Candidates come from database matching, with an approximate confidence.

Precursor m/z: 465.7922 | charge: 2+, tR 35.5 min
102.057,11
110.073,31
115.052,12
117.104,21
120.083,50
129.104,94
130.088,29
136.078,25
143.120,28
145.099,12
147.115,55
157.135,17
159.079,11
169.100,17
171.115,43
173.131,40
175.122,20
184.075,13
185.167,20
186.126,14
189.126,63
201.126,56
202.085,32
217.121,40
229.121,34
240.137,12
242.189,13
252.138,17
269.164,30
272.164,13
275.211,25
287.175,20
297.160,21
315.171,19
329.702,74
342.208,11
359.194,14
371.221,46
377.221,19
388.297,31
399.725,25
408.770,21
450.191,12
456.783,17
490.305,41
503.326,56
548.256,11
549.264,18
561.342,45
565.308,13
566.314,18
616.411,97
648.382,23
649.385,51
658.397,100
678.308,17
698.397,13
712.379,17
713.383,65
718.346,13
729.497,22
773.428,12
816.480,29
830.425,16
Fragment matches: 147.115 y(1), 275.211 y(2), 388.297 y(3), 503.326 y(4), 616.411 y(5), 729.497 y(6), 408.770 y(7)(2+), 115.052 b(2), 202.085 b(3), 315.171 b(4), 129.104 y(1)-H2O, 130.088 y(1)-NH3, 184.075 b(3)-H2O, 297.160 b(4)-H2O, 287.175 a(4), 456.783 prec-H2O(2+), 342.208 LID internal
ID: GGSLIDIKK, probability 99%
Formula: C41H75N11O13
Theoretical neutral mass: 929.5546 Da
Error: +16.4 ppm
Explained intensity: 30%
Bonds covered: 7 of 8
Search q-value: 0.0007
Protein match: ATP synthase gamma chain (atpG, A0AAW9JUX2)
Position in protein: 2-10
Protein's organism: Carnobacterium maltaromaticum
Precursor neutral mass: 929.570 Da
Order not fixed by the main ion series: none
Probable co-eluting peptide: IGTPAITTR [z=2] - 171.115 b(2), 175.122 y(1), 272.164 b(3), 377.221 y(3), 490.305 y(4), 561.342 y(5), 658.397 y(6)

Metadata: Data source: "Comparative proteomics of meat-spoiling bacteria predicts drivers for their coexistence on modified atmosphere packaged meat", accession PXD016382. Sample conditions: material: bacterial cells; medium: meat simulation medium; time: exponential growth phase. The proteins were cleaved with trypsin. The instrument was Q Exactive HF-X, and the fragmentation method was HCD.